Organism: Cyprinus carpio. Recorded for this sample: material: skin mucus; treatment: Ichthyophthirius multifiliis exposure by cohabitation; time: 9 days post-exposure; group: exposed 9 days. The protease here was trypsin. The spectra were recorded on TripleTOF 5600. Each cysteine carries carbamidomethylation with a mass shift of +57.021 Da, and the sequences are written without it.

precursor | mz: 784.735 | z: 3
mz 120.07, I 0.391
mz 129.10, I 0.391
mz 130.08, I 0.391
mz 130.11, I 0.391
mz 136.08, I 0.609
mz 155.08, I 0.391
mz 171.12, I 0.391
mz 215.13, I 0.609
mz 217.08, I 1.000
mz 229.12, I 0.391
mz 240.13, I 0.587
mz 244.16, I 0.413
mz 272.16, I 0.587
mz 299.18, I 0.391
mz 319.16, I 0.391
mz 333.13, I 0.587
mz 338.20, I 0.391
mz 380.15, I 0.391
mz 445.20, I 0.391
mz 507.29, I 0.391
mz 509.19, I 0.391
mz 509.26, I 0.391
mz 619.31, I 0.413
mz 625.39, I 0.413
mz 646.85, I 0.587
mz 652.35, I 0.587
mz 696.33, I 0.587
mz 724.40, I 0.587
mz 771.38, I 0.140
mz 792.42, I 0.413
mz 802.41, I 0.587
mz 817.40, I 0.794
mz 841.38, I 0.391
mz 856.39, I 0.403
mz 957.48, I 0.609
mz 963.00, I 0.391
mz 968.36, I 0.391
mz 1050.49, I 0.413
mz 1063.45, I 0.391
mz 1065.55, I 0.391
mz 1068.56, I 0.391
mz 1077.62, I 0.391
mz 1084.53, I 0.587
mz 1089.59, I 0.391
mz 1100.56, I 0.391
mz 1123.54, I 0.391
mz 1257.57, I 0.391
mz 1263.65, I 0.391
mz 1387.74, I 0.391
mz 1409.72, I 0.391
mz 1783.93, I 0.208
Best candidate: SEYEFLSSQDLEQLRPVRR
Reliability: 0.90
Molecular formula: C102H162N30O34
Theoretical neutral mass: 2351.1870 Da
Share of listed intensity explained: 16%
Backbone bonds with an ion: 5 of 18
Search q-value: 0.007
Residues whose order the peaks leave open: S1-E2, F5-L6, S8-R19
Fragment matches: 792.42 y13(2+) | 1068.56 y17(2+) | 217.08 b2 | 380.15 b3 | 509.19 b4 | 856.39 b7 | 136.08 Imm-Y